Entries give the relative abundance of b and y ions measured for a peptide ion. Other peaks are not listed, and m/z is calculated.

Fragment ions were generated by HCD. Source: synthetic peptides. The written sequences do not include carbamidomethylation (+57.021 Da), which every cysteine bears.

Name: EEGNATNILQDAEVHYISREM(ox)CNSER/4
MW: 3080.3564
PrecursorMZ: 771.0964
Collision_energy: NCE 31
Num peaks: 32
175.119 26 y1
259.092 31 b2
316.114 13 b3
430.157 11 b4
501.194 14 b5
533.233 26 y12^3
592.743 9 y9^2
609.270 8 y14^3
632.949 27 y15^3
649.285 22 y10^2
665.267 4 y5
671.291 20 y16^3
713.978 30 y17^3
716.285 7 b7
730.816 53 y11^2
751.672 89 y18^3
789.367 24 y19^3
799.346 62 y12^2
806.373 5 b21^3
811.376 17 b15^2
827.381 20 y20^3
829.369 6 b8
848.880 38 y13^2
861.064 14 y21^3
913.401 33 y14^2
942.453 13 b9
948.920 64 y15^2
1006.433 100 y16^2
1070.463 94 y17^2
1127.005 91 y18^2
1183.547 14 y19^2
1240.568 9 y20^2

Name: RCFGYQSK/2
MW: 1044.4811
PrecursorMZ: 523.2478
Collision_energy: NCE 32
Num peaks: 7
147.113 100 y1
234.145 51 y2
464.207 9 b3
521.229 34 b4
684.292 59 b5
812.351 50 b6
899.383 21 b7

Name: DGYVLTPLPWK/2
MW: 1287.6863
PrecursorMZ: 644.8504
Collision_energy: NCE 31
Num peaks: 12
147.113 10 y1
173.056 5 b2
333.192 7 y2
336.119 93 b3
430.245 100 y3
435.187 16 b4
543.329 7 y4
548.271 7 b5
640.382 54 y5
741.429 37 y6
854.513 69 y7
953.582 36 y8

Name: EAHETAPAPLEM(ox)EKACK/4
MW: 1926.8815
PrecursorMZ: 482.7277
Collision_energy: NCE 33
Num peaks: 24
147.113 7 y1
307.143 9 y2
320.140 9 b6^2
338.146 11 b3
368.667 14 b7^2
374.516 23 y9^3
378.181 10 y3
391.680 4 y6^2
430.546 3 y11^3
456.202 11 y7^2
467.188 9 b4
506.276 6 y4
512.744 20 y8^2
561.270 100 y9^2
568.236 17 b5
596.789 12 y10^2
635.318 5 y5
639.273 52 b6
645.315 5 y11^2
647.293 2 b12^2
782.354 7 y6
807.363 2 b8
911.396 20 y7
1024.480 7 y8

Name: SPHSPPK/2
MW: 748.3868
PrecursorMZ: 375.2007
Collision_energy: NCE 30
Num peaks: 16
147.113 22 y1
185.092 25 b2
205.095 1 b4^2
244.166 21 y2
253.622 8 b5^2
283.158 100 y5^2
302.148 2 b6^2
322.151 18 b3
331.685 37 y6^2
341.218 61 y3
409.183 12 b4
428.250 40 y4
506.236 14 b5
565.309 19 y5
603.289 2 b6
662.362 3 y6

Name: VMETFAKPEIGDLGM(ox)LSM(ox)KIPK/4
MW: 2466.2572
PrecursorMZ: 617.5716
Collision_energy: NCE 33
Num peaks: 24
147.113 24 y1
231.116 32 b2
244.166 100 y2
357.250 7 y3
360.159 18 b3
416.752 5 y7^2
461.206 4 b4
490.269 5 y8^2
518.780 9 y9^2
554.293 10 y15^3
575.322 29 y10^2
596.991 6 y16^3
661.346 7 y12^2
669.693 10 y18^3
703.376 12 y19^3
717.888 5 y13^2
719.412 21 y6
746.390 20 y20^3
782.410 6 y14^2
790.070 6 y21^3
830.936 34 y15^2
894.984 6 y16^2
1004.036 7 y18^2
1036.553 8 y9

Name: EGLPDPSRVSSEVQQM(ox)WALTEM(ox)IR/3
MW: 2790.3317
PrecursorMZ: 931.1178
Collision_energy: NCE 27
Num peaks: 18
175.119 24 y1
187.071 39 b2
300.155 31 b3
564.281 25 y4
665.329 76 y5
778.413 58 y6
805.394 24 b15^2
849.450 100 y7
878.912 19 b16^2
951.489 20 b9
1035.529 69 y8
1140.559 27 y19^2
1182.565 58 y9
1246.599 20 y21^2
1254.596 39 b12
1310.623 35 y10
1353.664 33 b13
1481.723 33 b14

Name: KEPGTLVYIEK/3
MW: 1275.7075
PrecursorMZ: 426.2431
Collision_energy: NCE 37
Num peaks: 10
147.113 37 y1
257.137 8 b5^2
258.145 100 b2
276.155 56 y2
389.239 38 y3
412.219 8 b4
513.267 36 b5
552.303 51 y4
626.351 20 b6
651.371 17 y5

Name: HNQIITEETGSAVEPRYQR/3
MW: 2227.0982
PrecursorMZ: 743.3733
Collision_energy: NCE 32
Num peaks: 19
175.119 15 y1
252.109 87 b2
360.201 41 y5^2
380.168 28 b3
466.241 5 y3
493.252 28 b4
509.775 2 y8^2
581.802 5 y10^2
606.336 17 b5
632.326 17 y11^2
696.847 20 y12^2
719.395 20 y5
811.892 82 y14^2
836.426 2 b7
868.434 100 y15^2
924.976 65 y16^2
965.469 5 b8
989.005 68 y17^2
1046.027 77 y18^2

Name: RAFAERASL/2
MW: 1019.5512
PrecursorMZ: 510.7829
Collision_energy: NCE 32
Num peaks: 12
132.102 29 y1
219.134 44 y2
228.146 9 b2
366.201 58 b6^2
375.214 11 b3
401.720 25 b7^2
445.236 42 b8^2
446.272 17 y4
575.294 59 b5
646.352 24 y6
793.420 68 y7
864.457 100 y8

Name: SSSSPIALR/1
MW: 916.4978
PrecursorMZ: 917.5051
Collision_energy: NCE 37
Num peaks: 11
175.071 16 b2
175.119 100 y1
288.203 10 y2
349.135 18 b4
359.240 16 y3
446.188 23 b5
559.272 6 b6
569.377 31 y5
630.309 9 b7
656.409 10 y6
743.441 9 y7

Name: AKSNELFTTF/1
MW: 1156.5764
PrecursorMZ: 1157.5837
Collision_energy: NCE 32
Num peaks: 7
200.139 51 b2
267.134 27 y2
530.257 85 b5
643.341 100 b6
790.409 71 b7
891.457 59 b8
992.505 32 b9

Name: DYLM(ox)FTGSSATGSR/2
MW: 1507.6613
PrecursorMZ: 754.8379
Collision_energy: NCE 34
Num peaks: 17
175.119 10 y1
262.151 2 y2
279.098 92 b2
319.172 12 y3
392.182 55 b3
420.220 12 y4
491.257 10 y5
539.217 15 b4
559.251 2 y11^2
578.289 18 y6
615.793 1 y12^2
665.321 19 y7
722.343 87 y8
823.390 95 y9
970.459 100 y10
1117.494 18 y11
1230.578 3 y12

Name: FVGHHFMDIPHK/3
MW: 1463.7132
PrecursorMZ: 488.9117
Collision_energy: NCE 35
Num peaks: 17
147.113 64 y1
191.116 5 y3^2
247.144 14 b2
284.172 45 y2
381.224 100 y3
441.224 5 b4
486.213 11 b8^2
494.309 28 y4
512.755 37 y8^2
578.283 19 b5
581.285 14 y9^2
609.336 15 y5
609.795 39 y10^2
659.330 28 y11^2
740.376 27 y6
887.444 22 y7
1024.503 20 y8